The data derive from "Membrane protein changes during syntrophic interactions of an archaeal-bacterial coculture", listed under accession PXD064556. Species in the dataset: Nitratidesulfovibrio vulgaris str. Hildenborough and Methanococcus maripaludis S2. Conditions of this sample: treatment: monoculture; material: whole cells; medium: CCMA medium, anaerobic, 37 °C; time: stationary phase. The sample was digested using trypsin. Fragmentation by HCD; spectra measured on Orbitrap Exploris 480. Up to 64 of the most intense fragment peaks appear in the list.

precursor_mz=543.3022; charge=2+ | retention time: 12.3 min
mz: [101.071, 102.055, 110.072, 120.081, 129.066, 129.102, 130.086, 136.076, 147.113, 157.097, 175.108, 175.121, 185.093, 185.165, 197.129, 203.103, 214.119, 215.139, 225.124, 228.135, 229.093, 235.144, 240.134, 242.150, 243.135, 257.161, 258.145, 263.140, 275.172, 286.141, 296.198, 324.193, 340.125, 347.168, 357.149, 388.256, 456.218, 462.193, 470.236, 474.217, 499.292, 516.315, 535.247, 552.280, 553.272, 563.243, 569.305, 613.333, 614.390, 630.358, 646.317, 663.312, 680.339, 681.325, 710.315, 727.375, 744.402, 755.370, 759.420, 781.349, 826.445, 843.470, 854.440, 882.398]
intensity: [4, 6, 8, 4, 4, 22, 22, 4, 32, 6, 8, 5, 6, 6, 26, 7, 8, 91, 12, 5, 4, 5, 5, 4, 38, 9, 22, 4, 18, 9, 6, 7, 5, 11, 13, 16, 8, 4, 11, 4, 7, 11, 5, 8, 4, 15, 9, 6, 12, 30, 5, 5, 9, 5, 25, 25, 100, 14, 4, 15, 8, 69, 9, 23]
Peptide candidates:
- ELVNNQIQK	firm, 99%
Elemental formula: C46H80N14O16
Calculated monoisotopic mass: 1084.5877 Da
Precursor mass error: +2.0 ppm
Bonds covered: 7 of 8
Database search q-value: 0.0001
Observed mass: 1084.590 Da
Order taken from the database: E1-L2
Explained peaks:
- 744.402: y6
- 215.139: a2
- 843.470: y7
- 243.135: b2
- 147.113: y1
- 630.358: y5
- 727.375: y6-NH3
- 129.102: y1-H2O
- 130.086: y1-NH3
- 258.145: y2-NH3
- 275.172: y2
- 388.256: y3
- 225.124: b2-H2O
- 470.236: int. NNQI
- 516.315: y4
- 257.161: y2-H2O
- 680.339: b6-H2O
- 552.280: b5-H2O
- 826.445: y7-NH3
- 214.119: int. VN
- 456.218: int. VNNQ
- 499.292: y4-NH3
- 324.193: b3-H2O
- 613.333: y5-NH3
- 102.055: a1
- 681.325: b6-NH3
- 101.071: imm. Q
- 229.093: int. NN
- 242.150: int. QI